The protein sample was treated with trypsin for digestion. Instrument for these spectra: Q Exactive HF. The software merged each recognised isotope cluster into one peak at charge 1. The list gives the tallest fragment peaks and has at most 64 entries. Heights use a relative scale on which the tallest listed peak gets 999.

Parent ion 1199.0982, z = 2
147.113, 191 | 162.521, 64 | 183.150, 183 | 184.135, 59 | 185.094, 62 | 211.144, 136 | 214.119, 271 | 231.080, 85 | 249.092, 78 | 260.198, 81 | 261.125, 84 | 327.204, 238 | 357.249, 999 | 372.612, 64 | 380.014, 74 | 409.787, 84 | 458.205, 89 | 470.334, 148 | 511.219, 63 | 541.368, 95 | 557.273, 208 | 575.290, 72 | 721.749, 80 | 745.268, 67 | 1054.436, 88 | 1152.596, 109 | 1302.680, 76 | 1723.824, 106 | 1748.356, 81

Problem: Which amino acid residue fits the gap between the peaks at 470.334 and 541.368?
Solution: Gap: 71.034 | Match: alanine (A) | Residue mass: 71.037

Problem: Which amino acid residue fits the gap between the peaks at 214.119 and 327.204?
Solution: A gap of 113.085 fits leucine or isoleucine (L/I), residue mass 113.084.

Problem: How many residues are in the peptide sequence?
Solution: It has 21 residues.

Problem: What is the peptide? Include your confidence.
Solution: VNLM[Oxidation]TVEALEEGDYFEAIPLK (prob. 99%)

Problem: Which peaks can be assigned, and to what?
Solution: 147.113: y1, 183.150: int(IP-CO), 211.144: int(IP), 214.119: b2, 231.080: int(M[Oxidation]T-H2O), 249.092: int(M[Oxidation]T), 260.198: y2, 261.125: int(LM[Oxidation]), 327.204: b3, 357.249: y3, 470.334: y4, 511.219: int(YFEA), 541.368: y5, 557.273: b5-H2O, 575.290: b5, 1152.596: y10

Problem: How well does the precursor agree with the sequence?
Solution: The error is -0.1 ppm relative to the theoretical m/z of 1199.0983.